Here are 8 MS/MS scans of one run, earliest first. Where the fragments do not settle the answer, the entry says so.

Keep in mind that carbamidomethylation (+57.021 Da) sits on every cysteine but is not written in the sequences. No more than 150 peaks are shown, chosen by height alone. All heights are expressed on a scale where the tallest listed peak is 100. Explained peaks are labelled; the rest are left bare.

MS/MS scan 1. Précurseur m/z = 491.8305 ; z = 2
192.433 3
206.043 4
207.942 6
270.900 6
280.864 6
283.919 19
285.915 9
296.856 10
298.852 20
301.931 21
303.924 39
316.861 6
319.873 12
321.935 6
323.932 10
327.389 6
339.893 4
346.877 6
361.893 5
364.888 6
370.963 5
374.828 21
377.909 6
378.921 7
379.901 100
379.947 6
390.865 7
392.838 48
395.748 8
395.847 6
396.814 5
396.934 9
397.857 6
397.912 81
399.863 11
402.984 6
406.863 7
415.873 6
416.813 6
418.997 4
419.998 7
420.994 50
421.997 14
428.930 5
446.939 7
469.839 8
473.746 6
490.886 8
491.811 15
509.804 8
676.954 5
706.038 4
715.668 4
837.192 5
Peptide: not identified

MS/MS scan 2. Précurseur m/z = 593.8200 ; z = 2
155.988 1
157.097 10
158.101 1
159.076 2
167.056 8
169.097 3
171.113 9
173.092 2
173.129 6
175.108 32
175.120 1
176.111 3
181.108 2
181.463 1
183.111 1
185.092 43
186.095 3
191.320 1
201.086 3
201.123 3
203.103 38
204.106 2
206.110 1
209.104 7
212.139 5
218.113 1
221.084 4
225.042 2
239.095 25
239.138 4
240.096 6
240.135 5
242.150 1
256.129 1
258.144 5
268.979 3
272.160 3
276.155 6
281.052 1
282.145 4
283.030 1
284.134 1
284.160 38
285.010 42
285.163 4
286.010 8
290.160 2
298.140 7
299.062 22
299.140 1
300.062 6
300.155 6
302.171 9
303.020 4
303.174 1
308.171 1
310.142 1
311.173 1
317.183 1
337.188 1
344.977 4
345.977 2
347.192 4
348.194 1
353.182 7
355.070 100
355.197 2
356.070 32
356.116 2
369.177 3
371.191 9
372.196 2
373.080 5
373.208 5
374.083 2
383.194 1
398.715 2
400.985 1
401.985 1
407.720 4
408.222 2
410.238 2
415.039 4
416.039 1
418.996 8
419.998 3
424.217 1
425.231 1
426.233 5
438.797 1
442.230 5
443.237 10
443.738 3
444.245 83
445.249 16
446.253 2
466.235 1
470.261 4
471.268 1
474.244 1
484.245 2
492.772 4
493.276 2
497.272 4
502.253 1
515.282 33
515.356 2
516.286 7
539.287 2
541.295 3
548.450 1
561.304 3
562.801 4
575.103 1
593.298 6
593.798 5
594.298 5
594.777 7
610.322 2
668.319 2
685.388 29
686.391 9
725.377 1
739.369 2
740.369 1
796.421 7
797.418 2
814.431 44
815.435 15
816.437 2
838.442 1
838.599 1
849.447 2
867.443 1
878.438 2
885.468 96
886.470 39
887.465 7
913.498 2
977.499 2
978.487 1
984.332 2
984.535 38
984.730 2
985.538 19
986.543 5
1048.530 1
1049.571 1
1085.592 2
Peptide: no reliable match

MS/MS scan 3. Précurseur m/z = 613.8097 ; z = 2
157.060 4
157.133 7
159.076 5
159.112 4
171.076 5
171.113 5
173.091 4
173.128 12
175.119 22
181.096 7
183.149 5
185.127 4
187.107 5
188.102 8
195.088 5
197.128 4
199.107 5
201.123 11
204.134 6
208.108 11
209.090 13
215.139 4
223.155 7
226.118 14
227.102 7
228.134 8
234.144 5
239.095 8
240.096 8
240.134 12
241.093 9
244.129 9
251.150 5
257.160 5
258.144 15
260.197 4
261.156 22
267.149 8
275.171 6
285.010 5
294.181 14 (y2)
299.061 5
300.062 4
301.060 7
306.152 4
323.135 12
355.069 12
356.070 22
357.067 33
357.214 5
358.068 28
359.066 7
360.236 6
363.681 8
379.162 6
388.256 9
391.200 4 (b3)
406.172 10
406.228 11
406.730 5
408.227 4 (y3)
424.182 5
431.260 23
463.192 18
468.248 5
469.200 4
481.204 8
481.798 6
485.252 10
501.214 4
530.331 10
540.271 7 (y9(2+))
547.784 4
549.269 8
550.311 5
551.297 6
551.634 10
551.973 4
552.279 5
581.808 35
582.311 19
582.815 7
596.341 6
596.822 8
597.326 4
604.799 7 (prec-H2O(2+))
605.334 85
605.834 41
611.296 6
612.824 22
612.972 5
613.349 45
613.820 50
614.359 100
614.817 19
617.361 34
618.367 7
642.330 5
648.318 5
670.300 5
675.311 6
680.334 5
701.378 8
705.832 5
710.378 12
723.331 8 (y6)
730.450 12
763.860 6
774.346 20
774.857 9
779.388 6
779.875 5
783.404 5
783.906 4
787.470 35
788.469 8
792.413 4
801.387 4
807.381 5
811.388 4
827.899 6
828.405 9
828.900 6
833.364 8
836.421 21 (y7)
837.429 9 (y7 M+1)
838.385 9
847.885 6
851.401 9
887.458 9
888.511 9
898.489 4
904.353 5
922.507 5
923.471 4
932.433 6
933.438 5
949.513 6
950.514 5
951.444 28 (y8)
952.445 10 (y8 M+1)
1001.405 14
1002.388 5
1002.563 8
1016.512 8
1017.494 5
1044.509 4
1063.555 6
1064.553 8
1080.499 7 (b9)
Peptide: FKDLGEENFK - 65% or none of these - 35%
Likely co-fragmented peptide: QPNTGLSVGLNK (2+), giving 226.118 -> b2; 261.156 -> y2; 431.260 -> y4; 530.331 -> y5; 617.361 -> y6; 730.450 -> y7; 787.470 -> y8; 888.511 -> y9; 1002.563 -> y10

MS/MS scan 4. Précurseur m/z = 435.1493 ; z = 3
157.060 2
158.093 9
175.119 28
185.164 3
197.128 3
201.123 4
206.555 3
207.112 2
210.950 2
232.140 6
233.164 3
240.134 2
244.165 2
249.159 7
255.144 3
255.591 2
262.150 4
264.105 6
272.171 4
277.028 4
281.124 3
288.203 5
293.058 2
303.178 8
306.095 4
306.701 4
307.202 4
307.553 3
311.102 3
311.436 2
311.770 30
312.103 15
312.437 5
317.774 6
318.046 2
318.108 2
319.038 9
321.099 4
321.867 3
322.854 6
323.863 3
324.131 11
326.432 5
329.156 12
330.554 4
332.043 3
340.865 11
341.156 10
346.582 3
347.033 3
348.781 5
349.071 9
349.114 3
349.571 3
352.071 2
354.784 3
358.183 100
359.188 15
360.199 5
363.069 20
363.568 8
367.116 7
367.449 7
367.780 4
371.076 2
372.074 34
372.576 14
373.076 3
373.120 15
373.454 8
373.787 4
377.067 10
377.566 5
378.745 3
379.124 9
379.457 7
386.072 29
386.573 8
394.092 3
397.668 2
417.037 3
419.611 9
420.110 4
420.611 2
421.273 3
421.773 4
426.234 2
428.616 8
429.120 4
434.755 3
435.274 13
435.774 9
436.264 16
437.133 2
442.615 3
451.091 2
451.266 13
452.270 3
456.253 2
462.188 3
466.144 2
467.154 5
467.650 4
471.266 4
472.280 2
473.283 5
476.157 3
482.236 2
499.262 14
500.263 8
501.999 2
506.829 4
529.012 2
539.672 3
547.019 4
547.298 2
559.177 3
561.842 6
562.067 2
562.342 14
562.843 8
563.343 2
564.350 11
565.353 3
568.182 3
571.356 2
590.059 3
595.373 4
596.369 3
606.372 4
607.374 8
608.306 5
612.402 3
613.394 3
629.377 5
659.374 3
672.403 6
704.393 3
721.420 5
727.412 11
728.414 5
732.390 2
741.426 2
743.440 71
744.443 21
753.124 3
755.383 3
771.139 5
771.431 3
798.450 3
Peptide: not identified

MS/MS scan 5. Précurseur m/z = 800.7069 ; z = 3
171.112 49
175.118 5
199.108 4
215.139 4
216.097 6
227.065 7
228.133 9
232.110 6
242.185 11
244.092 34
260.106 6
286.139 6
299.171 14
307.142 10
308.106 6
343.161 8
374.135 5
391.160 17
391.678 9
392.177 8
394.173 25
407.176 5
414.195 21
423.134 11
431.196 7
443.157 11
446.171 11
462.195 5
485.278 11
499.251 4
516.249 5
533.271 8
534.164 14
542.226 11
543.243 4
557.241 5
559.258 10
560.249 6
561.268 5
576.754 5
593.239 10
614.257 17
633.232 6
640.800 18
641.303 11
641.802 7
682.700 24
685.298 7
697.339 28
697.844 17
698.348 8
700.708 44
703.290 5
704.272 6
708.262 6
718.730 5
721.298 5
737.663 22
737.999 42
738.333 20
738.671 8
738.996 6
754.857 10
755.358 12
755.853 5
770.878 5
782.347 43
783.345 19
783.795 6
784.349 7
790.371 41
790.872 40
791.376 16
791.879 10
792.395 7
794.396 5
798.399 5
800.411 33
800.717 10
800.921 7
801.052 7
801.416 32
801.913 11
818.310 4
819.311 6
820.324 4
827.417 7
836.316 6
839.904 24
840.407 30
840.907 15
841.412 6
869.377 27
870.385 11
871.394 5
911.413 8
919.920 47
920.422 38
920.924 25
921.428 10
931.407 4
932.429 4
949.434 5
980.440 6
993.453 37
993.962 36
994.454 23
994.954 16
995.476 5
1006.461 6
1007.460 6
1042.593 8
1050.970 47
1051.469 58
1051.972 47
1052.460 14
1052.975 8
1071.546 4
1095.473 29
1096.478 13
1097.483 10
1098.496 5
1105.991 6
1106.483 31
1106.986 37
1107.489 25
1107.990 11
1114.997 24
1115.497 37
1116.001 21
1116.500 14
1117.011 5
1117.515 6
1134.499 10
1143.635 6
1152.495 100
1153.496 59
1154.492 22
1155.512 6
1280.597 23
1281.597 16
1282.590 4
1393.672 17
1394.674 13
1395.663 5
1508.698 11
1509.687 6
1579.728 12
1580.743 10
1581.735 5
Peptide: none found

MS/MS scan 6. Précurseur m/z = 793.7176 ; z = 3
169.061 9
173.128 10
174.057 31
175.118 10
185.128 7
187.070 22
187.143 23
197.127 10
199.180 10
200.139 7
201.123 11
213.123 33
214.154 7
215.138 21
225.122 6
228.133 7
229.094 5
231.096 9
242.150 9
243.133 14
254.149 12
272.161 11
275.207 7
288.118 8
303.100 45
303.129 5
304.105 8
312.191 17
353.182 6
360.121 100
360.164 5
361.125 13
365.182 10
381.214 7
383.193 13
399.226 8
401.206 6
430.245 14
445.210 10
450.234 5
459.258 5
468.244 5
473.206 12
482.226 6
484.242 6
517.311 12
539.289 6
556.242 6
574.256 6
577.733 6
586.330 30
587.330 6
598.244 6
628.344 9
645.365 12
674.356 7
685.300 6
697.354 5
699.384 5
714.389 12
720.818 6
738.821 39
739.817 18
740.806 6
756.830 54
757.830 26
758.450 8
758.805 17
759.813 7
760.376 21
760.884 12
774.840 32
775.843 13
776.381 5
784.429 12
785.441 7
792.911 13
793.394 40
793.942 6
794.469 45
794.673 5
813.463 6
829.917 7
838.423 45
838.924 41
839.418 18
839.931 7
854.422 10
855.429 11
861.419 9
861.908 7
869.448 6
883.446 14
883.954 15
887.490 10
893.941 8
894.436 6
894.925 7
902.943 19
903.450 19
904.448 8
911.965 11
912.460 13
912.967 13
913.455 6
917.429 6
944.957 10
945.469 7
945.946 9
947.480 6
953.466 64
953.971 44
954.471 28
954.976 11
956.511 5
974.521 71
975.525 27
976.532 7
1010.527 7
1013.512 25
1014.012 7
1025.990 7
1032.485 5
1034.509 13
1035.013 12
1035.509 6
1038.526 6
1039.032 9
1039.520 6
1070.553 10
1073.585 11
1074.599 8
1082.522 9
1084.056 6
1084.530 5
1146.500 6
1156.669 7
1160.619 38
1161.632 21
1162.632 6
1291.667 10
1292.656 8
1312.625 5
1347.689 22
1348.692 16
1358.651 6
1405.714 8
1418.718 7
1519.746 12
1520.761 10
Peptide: no reliable match

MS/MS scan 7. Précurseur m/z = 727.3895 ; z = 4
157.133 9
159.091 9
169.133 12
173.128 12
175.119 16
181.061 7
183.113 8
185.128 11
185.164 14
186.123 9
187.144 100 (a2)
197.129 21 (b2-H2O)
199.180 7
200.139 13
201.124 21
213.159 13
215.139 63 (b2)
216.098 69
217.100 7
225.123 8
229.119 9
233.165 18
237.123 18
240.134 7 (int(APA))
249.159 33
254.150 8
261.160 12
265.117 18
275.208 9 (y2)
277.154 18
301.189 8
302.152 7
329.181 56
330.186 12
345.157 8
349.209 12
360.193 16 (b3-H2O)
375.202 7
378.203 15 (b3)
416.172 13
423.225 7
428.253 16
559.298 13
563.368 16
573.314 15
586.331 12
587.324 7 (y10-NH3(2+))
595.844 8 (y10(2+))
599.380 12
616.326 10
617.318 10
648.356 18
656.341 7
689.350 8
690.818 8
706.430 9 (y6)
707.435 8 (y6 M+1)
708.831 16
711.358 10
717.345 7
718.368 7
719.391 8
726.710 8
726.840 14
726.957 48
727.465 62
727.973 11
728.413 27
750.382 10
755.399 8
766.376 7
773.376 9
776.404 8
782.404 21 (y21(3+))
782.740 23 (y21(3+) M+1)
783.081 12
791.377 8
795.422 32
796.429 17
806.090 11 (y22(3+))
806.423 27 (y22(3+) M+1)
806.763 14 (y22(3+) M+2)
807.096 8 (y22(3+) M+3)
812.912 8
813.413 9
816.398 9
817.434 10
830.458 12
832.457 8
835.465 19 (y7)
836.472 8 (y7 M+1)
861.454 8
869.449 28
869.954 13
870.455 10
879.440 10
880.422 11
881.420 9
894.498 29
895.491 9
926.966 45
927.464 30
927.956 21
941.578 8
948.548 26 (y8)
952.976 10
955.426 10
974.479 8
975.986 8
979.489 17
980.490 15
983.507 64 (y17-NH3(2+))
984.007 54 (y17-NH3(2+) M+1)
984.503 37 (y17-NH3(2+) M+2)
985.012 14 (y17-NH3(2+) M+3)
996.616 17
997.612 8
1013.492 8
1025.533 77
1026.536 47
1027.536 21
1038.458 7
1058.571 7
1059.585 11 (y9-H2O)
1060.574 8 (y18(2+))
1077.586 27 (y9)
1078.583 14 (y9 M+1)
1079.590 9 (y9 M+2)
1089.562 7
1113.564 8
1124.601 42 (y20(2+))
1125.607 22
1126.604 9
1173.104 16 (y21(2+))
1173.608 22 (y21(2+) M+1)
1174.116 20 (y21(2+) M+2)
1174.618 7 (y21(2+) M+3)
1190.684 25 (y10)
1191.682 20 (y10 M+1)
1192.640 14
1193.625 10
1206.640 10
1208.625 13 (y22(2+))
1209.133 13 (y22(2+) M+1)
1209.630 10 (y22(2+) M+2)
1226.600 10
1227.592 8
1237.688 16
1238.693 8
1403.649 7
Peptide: ITYIAPAGHYSLNDTVLELEFQGVKK - 90%
PTMs: none; Calculated monoisotopic mass: 2905.5226 Da; Explained intensity: 34%; Cleavages seen: 12 of 25
Likely co-fragmented peptide: TNLVMVFGEITTK (2+), giving 216.098 -> b2; 329.181 -> b3; 349.209 -> y3; 428.253 -> b4; 648.356 -> y6; 795.422 -> y7; 894.498 -> y8; 1025.533 -> y9; 1237.688 -> y11

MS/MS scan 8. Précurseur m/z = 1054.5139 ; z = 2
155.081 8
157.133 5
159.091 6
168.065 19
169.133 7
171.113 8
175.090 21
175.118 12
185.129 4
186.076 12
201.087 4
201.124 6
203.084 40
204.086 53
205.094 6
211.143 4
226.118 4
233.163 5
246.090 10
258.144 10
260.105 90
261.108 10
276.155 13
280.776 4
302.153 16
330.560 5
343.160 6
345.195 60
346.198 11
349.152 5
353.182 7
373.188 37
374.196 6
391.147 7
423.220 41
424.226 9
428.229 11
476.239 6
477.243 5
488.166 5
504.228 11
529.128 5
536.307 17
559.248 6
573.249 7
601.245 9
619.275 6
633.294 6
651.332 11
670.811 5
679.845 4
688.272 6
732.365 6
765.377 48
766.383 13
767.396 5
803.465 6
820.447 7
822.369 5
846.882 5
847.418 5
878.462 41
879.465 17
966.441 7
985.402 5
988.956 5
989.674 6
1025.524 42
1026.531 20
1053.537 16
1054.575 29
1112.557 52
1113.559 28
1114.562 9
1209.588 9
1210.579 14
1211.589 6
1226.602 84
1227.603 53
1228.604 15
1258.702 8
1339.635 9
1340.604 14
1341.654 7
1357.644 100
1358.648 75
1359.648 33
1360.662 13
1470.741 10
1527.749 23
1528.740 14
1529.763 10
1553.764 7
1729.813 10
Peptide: unassigned

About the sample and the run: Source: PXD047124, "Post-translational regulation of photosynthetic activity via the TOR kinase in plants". In terms of species, the sample is from Nicotiana benthamiana. The sample: material: leaf; treatment: AZD-8055 (TOR inhibitor); dose: 10 µM. Proteolytic enzyme: trypsin. Mass spectrometer: Q Exactive. Fragmentation method: HCD.